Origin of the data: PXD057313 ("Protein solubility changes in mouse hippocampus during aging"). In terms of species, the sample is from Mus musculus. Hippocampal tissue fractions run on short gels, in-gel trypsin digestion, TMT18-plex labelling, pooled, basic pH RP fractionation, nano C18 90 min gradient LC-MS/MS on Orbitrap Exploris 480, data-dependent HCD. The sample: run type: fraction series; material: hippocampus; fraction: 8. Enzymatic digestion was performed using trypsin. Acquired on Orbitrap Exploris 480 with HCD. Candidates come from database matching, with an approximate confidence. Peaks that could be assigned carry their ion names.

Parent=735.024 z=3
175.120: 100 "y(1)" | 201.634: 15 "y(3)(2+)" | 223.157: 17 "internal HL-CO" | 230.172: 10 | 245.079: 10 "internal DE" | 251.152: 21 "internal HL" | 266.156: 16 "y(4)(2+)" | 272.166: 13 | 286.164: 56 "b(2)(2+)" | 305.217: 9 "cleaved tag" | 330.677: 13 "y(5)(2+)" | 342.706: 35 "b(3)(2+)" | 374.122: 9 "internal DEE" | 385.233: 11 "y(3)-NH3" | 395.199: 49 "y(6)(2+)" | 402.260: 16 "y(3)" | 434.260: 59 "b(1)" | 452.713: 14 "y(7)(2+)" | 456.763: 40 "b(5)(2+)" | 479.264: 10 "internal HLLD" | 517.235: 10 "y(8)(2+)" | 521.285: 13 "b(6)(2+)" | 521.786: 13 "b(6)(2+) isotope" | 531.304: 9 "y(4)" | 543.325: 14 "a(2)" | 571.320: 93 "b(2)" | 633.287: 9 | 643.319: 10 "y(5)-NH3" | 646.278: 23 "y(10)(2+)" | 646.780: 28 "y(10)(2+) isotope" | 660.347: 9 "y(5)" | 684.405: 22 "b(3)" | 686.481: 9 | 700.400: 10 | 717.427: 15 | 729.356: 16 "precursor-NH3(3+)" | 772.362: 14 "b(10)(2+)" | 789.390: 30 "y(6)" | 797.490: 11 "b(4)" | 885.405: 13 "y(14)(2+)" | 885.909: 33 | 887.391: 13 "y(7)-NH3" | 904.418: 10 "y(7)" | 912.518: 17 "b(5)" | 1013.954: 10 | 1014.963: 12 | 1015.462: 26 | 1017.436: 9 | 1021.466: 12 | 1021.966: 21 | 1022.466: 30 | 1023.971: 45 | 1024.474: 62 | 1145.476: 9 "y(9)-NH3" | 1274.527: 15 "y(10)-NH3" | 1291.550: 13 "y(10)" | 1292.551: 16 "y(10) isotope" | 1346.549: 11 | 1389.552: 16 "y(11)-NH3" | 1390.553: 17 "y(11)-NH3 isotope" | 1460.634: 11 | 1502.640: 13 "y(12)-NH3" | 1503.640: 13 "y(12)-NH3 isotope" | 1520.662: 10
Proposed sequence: [TMTpro]-EHLLDEEEDEEEARR
Confidence in the match: confident, 99%
Alternatives: none
Mods: a TMTpro tag on the N-terminus | Formula: C84[13C]7H144N24[15N]2O37 | Explained intensity: 73% | Bonds covered: 13 of 14 | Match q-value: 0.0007 | Source protein: WD repeat-containing protein 7 (Wdr7, Q920I9) | Protein positions: 756-770 | Measured neutral mass: 2202.050 Da | Order not shown by the fragments: A13-R14